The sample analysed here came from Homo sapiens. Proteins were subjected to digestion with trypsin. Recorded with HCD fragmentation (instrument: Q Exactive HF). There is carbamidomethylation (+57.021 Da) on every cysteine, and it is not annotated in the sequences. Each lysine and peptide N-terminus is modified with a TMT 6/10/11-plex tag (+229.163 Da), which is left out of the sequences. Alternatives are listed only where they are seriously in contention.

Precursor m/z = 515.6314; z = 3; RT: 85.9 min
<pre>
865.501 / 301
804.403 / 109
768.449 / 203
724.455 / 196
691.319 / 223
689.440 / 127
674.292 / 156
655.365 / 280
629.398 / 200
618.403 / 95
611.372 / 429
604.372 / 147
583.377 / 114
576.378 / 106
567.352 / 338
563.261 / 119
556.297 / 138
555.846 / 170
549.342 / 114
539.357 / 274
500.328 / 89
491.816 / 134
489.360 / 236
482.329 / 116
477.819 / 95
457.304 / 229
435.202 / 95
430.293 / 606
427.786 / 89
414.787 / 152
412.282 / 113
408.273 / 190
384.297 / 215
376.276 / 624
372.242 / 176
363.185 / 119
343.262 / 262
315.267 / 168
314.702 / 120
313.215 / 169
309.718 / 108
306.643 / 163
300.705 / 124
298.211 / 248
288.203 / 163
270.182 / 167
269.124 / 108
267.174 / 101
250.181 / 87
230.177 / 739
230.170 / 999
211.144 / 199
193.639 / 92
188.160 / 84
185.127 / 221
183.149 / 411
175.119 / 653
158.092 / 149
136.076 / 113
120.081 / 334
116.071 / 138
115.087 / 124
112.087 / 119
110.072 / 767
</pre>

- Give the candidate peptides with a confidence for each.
  IRELLQQMER - 0.99

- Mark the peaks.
  112.087 (imm. R-NH3), 158.092 (y1-NH3), 175.119 (y1), 230.170 (cleaved tag), 250.181 (b2++), 314.702 (b3++), 427.786 (b5++), 435.202 (y3), 482.329 (b2-NH3), 491.816 (b6++), 555.846 (b7++), 563.261 (y4), 611.372 (b3-NH3), 674.292 (y5-NH3), 691.319 (y5), 724.455 (b4-NH3), 804.403 (y6)

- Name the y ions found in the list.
  y1, y3, y4, y5 and y6.

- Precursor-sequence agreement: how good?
  Compared with the calculated m/z (515.6309), the error amounts to +1.1 ppm.